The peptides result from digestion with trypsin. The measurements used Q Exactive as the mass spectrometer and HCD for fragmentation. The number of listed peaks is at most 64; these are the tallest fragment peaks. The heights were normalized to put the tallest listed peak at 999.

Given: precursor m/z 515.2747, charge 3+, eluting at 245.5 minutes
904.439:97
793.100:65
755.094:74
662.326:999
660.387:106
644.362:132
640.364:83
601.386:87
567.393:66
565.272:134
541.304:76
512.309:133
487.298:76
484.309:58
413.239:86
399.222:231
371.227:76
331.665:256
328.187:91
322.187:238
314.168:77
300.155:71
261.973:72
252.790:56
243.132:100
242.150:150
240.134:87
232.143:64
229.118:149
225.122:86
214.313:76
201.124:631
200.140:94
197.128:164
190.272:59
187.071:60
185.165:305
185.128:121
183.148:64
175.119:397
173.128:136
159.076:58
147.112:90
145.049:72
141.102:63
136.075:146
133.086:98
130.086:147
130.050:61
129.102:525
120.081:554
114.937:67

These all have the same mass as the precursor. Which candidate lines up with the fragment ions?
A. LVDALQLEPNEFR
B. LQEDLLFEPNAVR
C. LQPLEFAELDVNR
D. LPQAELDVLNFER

A (LVDALQLEPNEFR). A count of matched b and y ions gives 10 for A, 2 for B, 2 for C and 2 for D.

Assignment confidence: 98%
Peak identities:
- 120.081: imm F
- 159.076: int. DA-CO
- 175.119: y1
- 185.128: int. AL
- 185.165: a2
- 187.071: int. DA
- 225.122: int. LE-H2O
- 242.150: int. LQ
- 243.132: int. LE
- 300.155: int. DAL
- 322.187: y2
- 328.187: b3
- 331.665: y5 2+
- 371.227: a4
- 399.222: b4
- 484.309: a5
- 512.309: b5
- 565.272: y4
- 640.364: b6
- 662.326: y5
- 904.439: y7